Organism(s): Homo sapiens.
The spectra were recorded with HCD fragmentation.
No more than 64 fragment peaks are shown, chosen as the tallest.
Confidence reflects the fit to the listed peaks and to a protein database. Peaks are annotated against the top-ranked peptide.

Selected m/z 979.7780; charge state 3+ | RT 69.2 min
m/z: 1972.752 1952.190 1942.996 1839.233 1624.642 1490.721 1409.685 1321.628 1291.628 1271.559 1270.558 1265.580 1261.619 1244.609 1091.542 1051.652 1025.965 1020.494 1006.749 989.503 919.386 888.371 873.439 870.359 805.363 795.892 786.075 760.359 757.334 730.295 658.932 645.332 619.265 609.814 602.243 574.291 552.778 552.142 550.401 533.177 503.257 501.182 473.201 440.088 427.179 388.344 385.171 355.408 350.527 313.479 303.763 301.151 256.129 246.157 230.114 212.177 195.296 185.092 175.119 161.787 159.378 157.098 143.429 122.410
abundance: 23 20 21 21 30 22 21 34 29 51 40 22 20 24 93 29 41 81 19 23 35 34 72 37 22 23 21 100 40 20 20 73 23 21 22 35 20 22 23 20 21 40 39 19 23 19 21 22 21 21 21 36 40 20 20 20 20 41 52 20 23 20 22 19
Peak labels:
760.359  y7
1091.542  y10
645.332  y6
873.439  y8
175.119  y1
185.092  b2
757.334  b7
256.129  b3
473.201  PPYD internal
870.359  b8-H2O
301.151  TQA internal
574.291  y5
888.371  b8
427.179  PAEE internal
602.243  PPYDE internal
503.257  y4
385.171  b4
157.098  a2
246.157  y2
Shortlist:
  SPAEEDKMPPYDEQTQAFIDAAQEAR | very high
Modifications: none
Monoisotopic mass: 2936.3134 Da
Precursor error: -0.4 ppm
Explained intensity: 42%
Cleavages seen: 13 of 25
Order taken from the database: S1-P2, E5-K7, P9-Q16, A17-F18, Q23-E24